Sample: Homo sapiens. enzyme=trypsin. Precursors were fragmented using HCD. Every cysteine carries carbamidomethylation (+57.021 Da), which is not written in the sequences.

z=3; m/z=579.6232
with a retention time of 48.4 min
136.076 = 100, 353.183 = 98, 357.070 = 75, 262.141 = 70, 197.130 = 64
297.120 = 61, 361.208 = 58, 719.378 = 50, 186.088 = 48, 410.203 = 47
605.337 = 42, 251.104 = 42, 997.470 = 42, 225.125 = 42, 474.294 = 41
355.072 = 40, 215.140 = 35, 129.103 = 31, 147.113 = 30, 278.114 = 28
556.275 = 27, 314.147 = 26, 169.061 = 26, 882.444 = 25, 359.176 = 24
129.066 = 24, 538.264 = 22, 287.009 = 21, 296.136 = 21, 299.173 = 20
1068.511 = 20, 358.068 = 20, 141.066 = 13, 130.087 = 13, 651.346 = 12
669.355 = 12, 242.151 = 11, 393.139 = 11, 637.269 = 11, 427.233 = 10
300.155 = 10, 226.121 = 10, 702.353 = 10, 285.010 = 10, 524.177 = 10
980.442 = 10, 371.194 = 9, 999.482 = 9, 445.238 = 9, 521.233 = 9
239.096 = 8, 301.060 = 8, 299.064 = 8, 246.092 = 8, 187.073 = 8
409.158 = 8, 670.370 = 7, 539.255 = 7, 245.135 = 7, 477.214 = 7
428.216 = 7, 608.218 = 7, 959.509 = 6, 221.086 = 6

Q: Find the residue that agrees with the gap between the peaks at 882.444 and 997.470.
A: Taking the difference yields 115.026, in agreement with aspartate (D), residue mass 115.027.

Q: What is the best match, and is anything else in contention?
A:
1. ELQGQLADYNMLVDK (99%)

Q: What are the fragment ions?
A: 129.103: y1-H2O, 130.087: y1-NH3, 136.076: imm. Y, 147.113: y1, 186.088: int(QG), 187.073: int(AD), 215.140: a2, 225.125: b2-H2O, 242.151: int(LQ), 245.135: int(ML), 246.092: int(NM), 262.141: y2, 278.114: int(YN), 299.173: int(LQG), 300.155: int(LAD), 314.147: int(QGQ), 353.183: b3-H2O, 359.176: int(NML), 361.208: y3, 371.194: b3, 393.139: int(DYN), 409.158: int(YNM), 410.203: b4-H2O, 427.233: int(LQGQ), 428.216: b4, 474.294: y4, 538.264: b5-H2O, 556.275: b5, 605.337: y5, 651.346: b6-H2O, 669.355: b6, 702.353: y6-NH3, 719.378: y6, 882.444: y7, 980.442: y8-NH3, 997.470: y8, 1068.511: y9

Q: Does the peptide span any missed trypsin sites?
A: Missed sites: 0.

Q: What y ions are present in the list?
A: y1, y2, y3, y4, y5, y6, y7, y8 and y9.